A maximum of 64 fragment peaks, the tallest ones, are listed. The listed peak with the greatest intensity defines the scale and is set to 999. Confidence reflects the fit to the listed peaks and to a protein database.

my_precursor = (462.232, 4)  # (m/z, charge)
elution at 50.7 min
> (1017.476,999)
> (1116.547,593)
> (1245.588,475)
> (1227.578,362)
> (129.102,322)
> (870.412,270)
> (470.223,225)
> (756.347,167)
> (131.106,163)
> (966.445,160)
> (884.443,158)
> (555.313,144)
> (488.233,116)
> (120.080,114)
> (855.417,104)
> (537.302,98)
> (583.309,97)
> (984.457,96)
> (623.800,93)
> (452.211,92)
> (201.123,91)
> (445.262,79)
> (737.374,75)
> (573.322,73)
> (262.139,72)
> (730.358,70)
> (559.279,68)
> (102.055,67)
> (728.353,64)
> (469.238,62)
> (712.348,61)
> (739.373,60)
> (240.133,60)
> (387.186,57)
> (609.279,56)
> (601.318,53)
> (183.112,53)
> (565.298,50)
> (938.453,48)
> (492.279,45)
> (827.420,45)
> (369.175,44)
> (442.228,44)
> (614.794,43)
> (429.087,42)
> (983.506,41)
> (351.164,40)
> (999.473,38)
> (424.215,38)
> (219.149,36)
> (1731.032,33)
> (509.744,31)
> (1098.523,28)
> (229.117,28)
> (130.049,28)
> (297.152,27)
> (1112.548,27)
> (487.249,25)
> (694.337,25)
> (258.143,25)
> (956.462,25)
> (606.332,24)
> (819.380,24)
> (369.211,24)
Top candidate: EKETIEVFMRSSFKD [99%]
Modified residues: none
Calculated mass: 1844.8978 Da
Share of listed intensity explained: 59%
Backbone bonds with an ion: 9 of 14
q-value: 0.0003
Species: Bos taurus
Precursor neutral mass: 1844.899 Da
Fragment annotation: y8 = 1017.476; y9 = 1116.547; y10 = 1245.588; y10-18 = 1227.578; y7 = 870.412; b4-18 = 470.223; b4 = 488.233; immonium F = 120.080; b5-18 = 583.309; internal-EV-28 = 201.123; a5 = 573.322; y2 = 262.139; b6 = 730.358; a1 = 102.055; b6-18 = 712.348; y6 = 739.373; b2-18 = 240.133; b3 = 387.186; b5 = 601.318; b3-18 = 369.175; y8-18 = 999.473; internal-EV = 229.117; y12^3 = 487.249; b2 = 258.143

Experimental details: The analysed material came from Bos taurus. Cell lysis, BoLA-I depletion then BoLA-DR immunoaffinity capture (ILA-21), acid elution, RP-HPLC fractionation with odd/even pooling; nanoLC-MS/MS on PepMap C18, HCD top20 on Orbitrap Fusion Lumos or Q Exactive HF-X. These are peptides measured without any protease digest.